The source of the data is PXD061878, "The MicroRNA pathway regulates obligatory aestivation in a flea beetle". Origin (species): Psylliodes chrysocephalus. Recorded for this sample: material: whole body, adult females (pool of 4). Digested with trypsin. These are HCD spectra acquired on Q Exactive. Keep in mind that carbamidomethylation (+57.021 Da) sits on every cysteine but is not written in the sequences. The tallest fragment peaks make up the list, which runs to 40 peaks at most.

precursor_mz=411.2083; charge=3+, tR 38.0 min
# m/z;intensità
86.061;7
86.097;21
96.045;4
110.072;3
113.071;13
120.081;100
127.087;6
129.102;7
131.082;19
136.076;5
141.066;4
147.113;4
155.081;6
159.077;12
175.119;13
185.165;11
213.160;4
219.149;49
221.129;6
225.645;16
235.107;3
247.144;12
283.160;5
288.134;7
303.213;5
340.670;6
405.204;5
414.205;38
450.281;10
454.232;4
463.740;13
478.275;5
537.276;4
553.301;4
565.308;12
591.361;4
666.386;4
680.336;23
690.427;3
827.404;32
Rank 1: GTFVFDDFKR
Chance of being right: 0.99
Elemental formula: C58H82N14O16; Calculated mass: 1230.6033 Da; Precursor error: -0.2 ppm; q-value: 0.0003; Protein's organism: Psylliodes chrysocephalus; Precursor neutral mass: 1230.603 Da
Peaks accounted for: y1+ 175.119, y2+ 303.213, y3+ 450.281, y3++ 225.645, y4+ 565.308, y4++ 283.160, y5+ 680.336, y5++ 340.670, y6+ 827.404, y6++ 414.205, y7++ 463.740, y8++ 537.276, b2+ 159.077, b2-H2O+ 141.066, b3-H2O+ 288.134, a2+ 131.082, p-H2O+++ 405.204, FV-CO internal 219.149, FV internal 247.144, immonium F 120.081